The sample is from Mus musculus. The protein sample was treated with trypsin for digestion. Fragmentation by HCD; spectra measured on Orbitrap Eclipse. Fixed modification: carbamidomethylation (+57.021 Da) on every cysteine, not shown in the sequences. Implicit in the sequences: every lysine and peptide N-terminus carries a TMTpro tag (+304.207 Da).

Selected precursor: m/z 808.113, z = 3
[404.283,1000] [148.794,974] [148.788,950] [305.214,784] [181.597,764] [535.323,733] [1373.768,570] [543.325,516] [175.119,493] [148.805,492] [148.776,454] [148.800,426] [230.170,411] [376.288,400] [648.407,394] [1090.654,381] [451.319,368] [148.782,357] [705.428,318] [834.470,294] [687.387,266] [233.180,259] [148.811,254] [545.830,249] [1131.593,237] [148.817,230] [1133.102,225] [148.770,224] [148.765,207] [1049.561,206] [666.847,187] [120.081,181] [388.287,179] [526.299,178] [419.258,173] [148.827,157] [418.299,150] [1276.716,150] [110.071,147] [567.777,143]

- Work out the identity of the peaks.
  [(404.283, "b1"), (305.214, "whole tag"), (535.323, "b2"), (1373.768, "y10"), (543.325, "y5"), (175.119, "y1"), (376.288, "a1"), (648.407, "b3"), (1090.654, "y7"), (705.428, "b4"), (834.470, "b5"), (687.387, "y10^2+"), (545.830, "y7^2+"), (1049.561, "b7"), (526.299, "y5-NH3"), (1276.716, "y9")]

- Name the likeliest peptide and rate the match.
  #1 VMLGETNPADS(fo)KPGTIR [highly likely]

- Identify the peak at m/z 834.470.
  m/z 834.470 is assigned as b5, that is, the first 5 residues (VMLGE), charge 1+.